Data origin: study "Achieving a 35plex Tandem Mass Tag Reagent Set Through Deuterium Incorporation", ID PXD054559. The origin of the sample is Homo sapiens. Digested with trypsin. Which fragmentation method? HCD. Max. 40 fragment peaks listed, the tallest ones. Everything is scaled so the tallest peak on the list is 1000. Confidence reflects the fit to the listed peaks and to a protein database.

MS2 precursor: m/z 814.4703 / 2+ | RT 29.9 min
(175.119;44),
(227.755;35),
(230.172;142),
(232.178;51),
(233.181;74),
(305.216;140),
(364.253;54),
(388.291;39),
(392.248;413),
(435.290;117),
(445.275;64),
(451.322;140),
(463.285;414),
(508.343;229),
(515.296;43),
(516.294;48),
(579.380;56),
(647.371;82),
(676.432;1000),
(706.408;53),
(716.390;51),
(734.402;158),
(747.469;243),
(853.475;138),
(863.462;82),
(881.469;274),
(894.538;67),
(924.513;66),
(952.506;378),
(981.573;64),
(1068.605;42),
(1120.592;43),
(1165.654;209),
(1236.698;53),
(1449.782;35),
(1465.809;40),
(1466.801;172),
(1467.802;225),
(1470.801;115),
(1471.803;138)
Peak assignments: y(1) +K[TMTpro] = 451.322, y(2) +G = 508.343, y(3) +A = 579.380, y(4) +P = 676.432, y(5) +A = 747.469, y(6) +F = 894.538, y(7) +S = 981.573, y(8) +S = 1068.605, y(9) +P = 1165.654, y(10) +A = 1236.698, b(1) +[TMTpro]-S = 392.248, b(2) +A = 463.285, b(4) +PS = 647.371, b(5) +S = 734.402, b(6) +F = 881.469, b(7) +A = 952.506, b(9) +PA = 1120.592, b(2)-H2O = 445.275, b(5)-H2O = 716.390, b(6)-H2O = 863.462, a(1) = 364.253, a(2) = 435.290, a(5) = 706.408, a(6) = 853.475, a(7) = 924.513, tag ion = 305.216
Best candidate: [TMTpro]-SAPSSFAPAGK[TMTpro]
Confidence: 99%
Error: +2.1 ppm; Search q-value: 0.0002; Measured neutral mass: 1626.926 Da; Order taken from the database: none